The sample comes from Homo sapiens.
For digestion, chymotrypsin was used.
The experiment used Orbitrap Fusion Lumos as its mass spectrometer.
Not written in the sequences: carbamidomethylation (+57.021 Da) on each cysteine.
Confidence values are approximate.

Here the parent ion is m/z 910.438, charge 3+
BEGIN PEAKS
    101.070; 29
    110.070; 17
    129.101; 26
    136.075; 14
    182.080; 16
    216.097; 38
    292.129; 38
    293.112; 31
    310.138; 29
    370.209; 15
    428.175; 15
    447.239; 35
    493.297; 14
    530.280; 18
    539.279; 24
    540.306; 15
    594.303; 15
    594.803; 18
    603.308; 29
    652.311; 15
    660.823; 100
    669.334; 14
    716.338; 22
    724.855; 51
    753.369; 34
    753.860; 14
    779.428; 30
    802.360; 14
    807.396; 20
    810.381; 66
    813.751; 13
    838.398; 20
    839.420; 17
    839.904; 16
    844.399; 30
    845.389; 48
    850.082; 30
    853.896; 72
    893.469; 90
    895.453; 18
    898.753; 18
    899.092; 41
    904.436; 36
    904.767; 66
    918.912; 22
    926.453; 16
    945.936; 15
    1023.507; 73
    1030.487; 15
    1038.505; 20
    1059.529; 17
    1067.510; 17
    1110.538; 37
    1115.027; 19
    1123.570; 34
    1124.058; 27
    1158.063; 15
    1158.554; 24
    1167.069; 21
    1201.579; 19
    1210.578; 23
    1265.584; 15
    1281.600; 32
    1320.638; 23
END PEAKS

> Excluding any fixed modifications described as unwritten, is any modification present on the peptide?
The answer is no.

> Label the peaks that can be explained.
ion	m/z
y1	182.08
y2	310.14
y8	839.42
y9	926.45
y10	1023.51
y11	1110.54
y13	1281.60
y18++	918.91
y24++	1265.58
b4	493.30
b7	779.43
b8	893.47
b8++	447.24
b10++	539.28
b11++	603.31
b12	1320.64
b12++	660.82
b13++	724.86
b14++	753.37
b15++	810.38
b16++	853.90
b18++	945.94
b20++	1038.51
b23++	1167.07
b24++	1210.58
y2-H2O	292.13
y2-NH3	293.11
b10-H2O	1059.53
b10-H2O++	530.28
b11-H2O++	594.30
b11-NH3++	594.80
b12-NH3++	652.31
b13-NH3++	716.34
b16-NH3++	845.39
b22-NH3++	1115.03
b23-H2O++	1158.06
b23-NH3++	1158.55
b24-H2O++	1201.58
prec-H2O+++	904.44
prec-NH3+++	904.77
int. SQ	216.10
int. PSGK	370.21
int. PSQD	428.18
Q immonium	101.07
H immonium	110.07
Y immonium	136.08

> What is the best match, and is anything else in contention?
  KAHRGTQNPSQDQGNSPSGKGISSQY	99%

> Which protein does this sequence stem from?
Semenogelin-1 (SEMG1, P04279), residues 134 to 159.